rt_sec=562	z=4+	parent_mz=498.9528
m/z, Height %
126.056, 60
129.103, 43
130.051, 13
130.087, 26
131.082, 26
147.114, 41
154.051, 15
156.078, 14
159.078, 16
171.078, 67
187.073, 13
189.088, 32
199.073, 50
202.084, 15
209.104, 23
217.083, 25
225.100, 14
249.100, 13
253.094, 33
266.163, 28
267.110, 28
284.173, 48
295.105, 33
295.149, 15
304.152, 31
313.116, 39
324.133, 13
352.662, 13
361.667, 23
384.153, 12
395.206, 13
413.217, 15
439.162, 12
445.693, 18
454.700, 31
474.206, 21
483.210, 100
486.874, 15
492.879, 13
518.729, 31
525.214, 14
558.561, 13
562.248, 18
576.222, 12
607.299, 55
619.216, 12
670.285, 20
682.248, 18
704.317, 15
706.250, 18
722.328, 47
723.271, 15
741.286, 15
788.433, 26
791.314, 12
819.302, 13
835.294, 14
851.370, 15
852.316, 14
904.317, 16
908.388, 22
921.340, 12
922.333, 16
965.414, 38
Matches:
1) ESNADHSESAGGEDGHEHK: firm, 99%
Calculated monoisotopic mass: 1991.7842 Da | Precursor mass error: -1.0 ppm | Intensity explained: 72% | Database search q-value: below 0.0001 | Protein: Cyclin-T-like (LOC113504303, A0A7E5WQB7) | Protein's organism: Trichoplusia ni | Measured neutral mass: 1991.782 Da | Order not shown by the fragments: E1-S2, N3-D5, G15-H16
Peak annotations: y9^2 483.210, y5 607.299, b2-H2O 199.073, y2 284.173, y6 722.328, y1-H2O 129.103, y1 147.114, b3-H2O 313.116, y9 965.414, int. DH 253.094, a2 189.088, y10^2 518.729, y8^2 454.700, y5^2 304.152, y2-H2O 266.163, int. HE 267.110, int. SA-CO 131.082, y1-NH3 130.087, b2 217.083, y6^2 361.667, y8 908.388, y9-H2O^2 474.206, y13^2 670.285, y11^2 562.248, y8-H2O^2 445.693, int. SA 159.078, b7 741.286, y7 851.370, y6-H2O 704.317, int. SN 202.084, b7-H2O 723.271, y3 413.217, y5-H2O^2 295.149, int. HS 225.100, b8-H2O 852.316, int. ADH 324.133, y14^3 492.879, y6-H2O^2 352.662, y3-H2O 395.206, int. AD 187.073, int. HE-H2O 249.100, b4-H2O 384.153, int. EDGH 439.162

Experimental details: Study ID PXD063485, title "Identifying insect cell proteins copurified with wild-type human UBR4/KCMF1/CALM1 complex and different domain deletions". Taxon: Trichoplusia ni. Conditions of this sample: strain: High Five cells; material: purified recombinant human UBR4/KCMF1/CALM1 complex with copurified insect proteins; extract: HisTrap affinity and size-exclusion purification. Proteolysis: trypsin. Tandem mass spectra were obtained on Orbitrap Exploris 480 by means of HCD fragmentation.